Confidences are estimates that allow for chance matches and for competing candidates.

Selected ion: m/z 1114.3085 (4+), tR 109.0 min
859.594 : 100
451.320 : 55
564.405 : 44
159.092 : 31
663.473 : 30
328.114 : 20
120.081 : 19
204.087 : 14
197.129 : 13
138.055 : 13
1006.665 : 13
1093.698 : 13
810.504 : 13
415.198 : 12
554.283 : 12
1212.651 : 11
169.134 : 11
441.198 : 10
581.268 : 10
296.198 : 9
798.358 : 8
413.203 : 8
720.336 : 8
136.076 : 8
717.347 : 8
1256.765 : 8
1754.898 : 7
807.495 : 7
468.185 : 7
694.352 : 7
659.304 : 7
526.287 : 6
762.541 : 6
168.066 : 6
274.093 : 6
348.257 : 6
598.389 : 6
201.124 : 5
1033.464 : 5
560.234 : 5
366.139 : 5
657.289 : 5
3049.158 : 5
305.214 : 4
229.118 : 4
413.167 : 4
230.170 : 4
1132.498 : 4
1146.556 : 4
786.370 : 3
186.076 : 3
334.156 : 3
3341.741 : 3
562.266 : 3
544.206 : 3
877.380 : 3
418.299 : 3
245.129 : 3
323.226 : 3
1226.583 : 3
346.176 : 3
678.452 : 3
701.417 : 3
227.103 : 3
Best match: DIWFGTPEGEFVSMGVISDGNSYGVPDDLLYSFPVVIK[+304.2071] 90%
Modifications: a TMTpro tag on K38; Molecular formula: C201[13C]7H306N42[15N]2O62S; Calculated mass: 4453.2040 Da; Error: +0.2 ppm; Cleavages seen: 14 of 37; From protein: Malate dehydrogenase, cytoplasmic (Mdh1, O88989); Protein positions: 256-293; Species: Rattus norvegicus; Order taken from the database: D1-I2, G5-T6, P7-E8, G9-E10, F11-L30
Fragment assignments: immonium F at 120.081, immonium Y at 136.076, immonium W at 159.092, internal VP-CO at 169.134, internal VP at 197.129, a2 at 201.124, internal PE at 227.103, b2 at 229.118, internal FP at 245.129, internal PVV at 296.198, intact tag at 305.214, internal PDD at 328.114, internal WF at 334.156, internal PEGE at 413.167, b3 at 415.198, internal PDDL at 441.198, y1 at 451.320, internal PDDLL at 554.283, internal PEGEF at 560.234, b4 at 562.266, y2 at 564.405, internal PEGEFV at 659.304, y3 at 663.473, internal PDDLLY at 717.347, b6 at 720.336, y4 at 762.541, y5 at 859.594, y6 at 1006.665, y7 at 1093.698, b10 at 1132.498, y8 at 1256.765, y30 2+ at 1754.898

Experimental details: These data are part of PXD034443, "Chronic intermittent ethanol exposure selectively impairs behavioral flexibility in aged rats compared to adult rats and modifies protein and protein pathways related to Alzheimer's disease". Species of origin: Rattus norvegicus. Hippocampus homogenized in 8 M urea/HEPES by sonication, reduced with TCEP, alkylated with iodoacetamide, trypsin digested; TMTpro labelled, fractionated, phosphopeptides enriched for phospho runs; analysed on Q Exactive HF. The enzyme used for digestion was trypsin. Spectra from Q Exactive HF.